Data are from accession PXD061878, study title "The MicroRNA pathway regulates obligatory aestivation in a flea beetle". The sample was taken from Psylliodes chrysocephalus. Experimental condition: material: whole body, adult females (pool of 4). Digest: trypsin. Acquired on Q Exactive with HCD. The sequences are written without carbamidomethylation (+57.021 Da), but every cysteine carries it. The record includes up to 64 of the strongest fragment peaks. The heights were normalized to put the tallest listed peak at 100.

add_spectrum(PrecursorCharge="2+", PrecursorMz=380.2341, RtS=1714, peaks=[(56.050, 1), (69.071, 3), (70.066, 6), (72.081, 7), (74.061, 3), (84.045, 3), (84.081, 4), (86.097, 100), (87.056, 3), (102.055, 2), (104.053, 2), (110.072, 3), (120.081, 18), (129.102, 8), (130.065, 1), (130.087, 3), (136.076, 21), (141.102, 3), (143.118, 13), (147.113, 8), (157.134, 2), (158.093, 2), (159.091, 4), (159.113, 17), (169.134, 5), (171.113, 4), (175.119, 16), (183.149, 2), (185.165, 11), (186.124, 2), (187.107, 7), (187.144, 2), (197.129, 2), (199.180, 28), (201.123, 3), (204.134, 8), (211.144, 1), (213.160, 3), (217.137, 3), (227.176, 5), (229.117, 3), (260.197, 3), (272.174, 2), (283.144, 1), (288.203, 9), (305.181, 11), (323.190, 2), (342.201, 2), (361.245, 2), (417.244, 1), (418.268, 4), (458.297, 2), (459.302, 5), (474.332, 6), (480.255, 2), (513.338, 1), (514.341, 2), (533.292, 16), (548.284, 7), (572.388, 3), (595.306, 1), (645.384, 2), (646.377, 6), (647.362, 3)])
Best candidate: LLDITGK
Reliability: possible
Alternative assignments: IIDITGK, possible
The sequence fits with Ile and with Leu.
Measured neutral mass: 758.454 Da
Fragment annotation (first sequence):
- 86.097: immonium L/I
- 199.180: a2
- 533.292: y5
- 305.181: y3
- 129.102: y1-H2O
- 147.113: y1
- 204.134: y2
- 187.107: y2-NH3
- 646.377: y6
- 227.176: b2
- 84.081: immonium K-NH3
- 418.268: y4
- 74.061: immonium T
- 130.087: y1-NH3
- 201.123: y4-NH3^2
- 229.117: LD internal
- 342.201: b3
- 186.124: y2-H2O